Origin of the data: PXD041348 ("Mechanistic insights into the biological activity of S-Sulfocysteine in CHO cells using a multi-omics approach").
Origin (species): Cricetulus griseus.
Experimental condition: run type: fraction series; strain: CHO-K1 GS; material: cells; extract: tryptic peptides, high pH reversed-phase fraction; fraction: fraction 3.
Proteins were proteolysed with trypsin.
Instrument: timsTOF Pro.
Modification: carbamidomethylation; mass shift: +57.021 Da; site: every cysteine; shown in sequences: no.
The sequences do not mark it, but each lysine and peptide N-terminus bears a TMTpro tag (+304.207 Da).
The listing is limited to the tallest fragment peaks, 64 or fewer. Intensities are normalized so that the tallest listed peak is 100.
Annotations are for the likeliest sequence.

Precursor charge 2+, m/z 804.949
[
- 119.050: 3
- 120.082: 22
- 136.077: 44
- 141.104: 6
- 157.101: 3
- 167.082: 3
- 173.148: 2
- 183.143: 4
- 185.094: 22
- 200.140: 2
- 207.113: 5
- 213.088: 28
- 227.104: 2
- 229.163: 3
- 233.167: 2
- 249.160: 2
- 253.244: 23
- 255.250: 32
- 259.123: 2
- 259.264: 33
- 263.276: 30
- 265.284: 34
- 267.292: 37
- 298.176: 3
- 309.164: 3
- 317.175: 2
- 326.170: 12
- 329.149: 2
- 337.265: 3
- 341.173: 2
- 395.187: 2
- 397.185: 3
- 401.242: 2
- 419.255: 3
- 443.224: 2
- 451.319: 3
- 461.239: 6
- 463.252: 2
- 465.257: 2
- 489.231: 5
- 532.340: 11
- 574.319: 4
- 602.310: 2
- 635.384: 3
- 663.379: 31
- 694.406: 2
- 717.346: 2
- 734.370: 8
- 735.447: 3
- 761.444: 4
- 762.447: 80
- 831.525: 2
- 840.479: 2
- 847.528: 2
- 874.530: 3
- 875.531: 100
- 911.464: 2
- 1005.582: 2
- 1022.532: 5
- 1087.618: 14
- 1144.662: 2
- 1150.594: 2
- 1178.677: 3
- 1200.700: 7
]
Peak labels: 136.077: immonium Y; 213.088: internal PD; 326.170: internal IPD; 419.255: b1; 489.231: internal PDLY; 532.340: b2; 635.384: a3; 663.379: b3; 717.346: y6-NH3; 734.370: y6; 762.447: b4; 875.531: b5; 1087.618: b7; 1200.700: b8
Putative peptide: NIMVIPDLYLN, near certain
Mods: only the fixed ones | Chemical formula: C68[13C]7H122N14[15N]2O20S | Share of listed intensity explained: 50% | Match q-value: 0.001 | Source protein: Glutamate dehydrogenase 1, mitochondrial (Glud1, A0A8C2MML4) | Neutral mass: 1607.883 Da